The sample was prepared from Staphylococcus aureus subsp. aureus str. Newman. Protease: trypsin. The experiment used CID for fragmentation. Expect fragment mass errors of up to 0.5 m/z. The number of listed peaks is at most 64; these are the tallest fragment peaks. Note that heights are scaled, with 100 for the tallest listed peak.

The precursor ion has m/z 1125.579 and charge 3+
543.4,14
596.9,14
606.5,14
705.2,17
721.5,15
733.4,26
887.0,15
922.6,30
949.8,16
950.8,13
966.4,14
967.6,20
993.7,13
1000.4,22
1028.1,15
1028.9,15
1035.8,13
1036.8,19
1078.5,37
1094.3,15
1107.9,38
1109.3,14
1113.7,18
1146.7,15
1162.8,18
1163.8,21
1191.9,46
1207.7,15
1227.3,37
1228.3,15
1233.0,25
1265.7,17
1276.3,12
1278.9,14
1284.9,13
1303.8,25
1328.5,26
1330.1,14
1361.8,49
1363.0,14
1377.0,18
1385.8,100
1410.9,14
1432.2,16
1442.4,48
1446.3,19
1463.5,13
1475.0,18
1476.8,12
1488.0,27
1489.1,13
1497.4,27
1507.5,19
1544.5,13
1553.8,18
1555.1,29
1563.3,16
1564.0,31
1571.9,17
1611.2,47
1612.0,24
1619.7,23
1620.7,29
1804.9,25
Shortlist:
#1 K(+8.01)LNEINSDIQNMYAENQGLLETDK(+8.01)TIIDK(+8.01) | more likely than not
#2 K(+8.01)INEINSDIQNMYAENQGLLETDK(+8.01)TIIDK(+8.01) | less likely
Leucine and isoleucine cannot be told apart here.
Measured neutral mass: 3373.715 Da
Assigned peaks (first sequence):
606.5: b5+
705.2: b12++
733.4: y6+
922.6: b8+
949.8: y8+
1035.8: b9+ or b18++
1078.5: y9+
1146.7: b10-NH3+
1163.8: b10+
1191.9: y10+
1227.3: y21++
1284.9: y22++
1328.5: y23++
1361.8: y12+
1363.0: y12+ iso1
1488.0: b26-H2O++
1544.5: b27-H2O++
1553.8: b13-H2O+ or b27++
1563.3: y27++
1571.9: b13+
1611.2: b28++